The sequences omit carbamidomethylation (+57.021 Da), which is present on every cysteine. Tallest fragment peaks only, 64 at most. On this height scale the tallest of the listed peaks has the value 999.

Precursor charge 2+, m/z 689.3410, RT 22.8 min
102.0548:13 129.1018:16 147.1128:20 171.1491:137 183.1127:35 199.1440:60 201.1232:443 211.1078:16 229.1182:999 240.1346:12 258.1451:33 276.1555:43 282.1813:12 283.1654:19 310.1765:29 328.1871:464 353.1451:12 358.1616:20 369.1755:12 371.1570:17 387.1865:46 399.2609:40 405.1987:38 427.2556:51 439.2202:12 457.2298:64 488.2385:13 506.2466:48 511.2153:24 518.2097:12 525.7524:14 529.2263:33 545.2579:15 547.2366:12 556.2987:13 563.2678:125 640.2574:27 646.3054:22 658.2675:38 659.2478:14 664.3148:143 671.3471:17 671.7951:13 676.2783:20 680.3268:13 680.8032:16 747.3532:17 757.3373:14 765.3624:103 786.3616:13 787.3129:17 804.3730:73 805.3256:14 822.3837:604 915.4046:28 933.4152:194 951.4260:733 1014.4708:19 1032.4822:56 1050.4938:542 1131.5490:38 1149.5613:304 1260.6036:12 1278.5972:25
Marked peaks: y1 147.1128, y2 276.1555, y3 405.1987, y4 506.2466, y5 563.2678, y6 664.3148, y7 765.3624, y8 822.3837, y9 951.4260, y10 1050.4938, y10 2+ 525.7524, y11 1149.5613, y12 1278.5972, b2 229.1182, b3 328.1871, b4 427.2556, b5 556.2987, y1-H2O 129.1018, y2-H2O 258.1451, y3-H2O 387.1865, y4-H2O 488.2385, y5-H2O 545.2579, y6-H2O 646.3054, y7-H2O 747.3532, y8-H2O 804.3730, y9-H2O 933.4152, y10-H2O 1032.4822, y11-H2O 1131.5490, y12-H2O 1260.6036, b2-H2O 211.1078, b3-H2O 310.1765, a2 201.1232, a4 399.2609, internal-VV-CO 171.1491, internal-VV 199.1440, internal-EVVE 457.2298, imm. E 102.0548
Call: VEVVEGTTGTEEK [very strong]
Elemental formula: C57H96N14O25 | Calculated mass: 1376.6671 Da | Precursor mass error: +0.2 ppm | Backbone bonds with an ion: 12 of 12 | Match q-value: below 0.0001 | Observed mass: 1376.667 Da

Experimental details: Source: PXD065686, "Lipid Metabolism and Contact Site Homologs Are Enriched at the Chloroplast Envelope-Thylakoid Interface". Organism of origin: Lathyrus oleraceus. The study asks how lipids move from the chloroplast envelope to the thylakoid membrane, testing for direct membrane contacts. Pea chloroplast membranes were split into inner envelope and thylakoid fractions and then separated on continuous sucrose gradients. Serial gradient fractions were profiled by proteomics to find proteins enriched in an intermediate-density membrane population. Proteins were cut into peptides with trypsin. Run on Orbitrap Eclipse.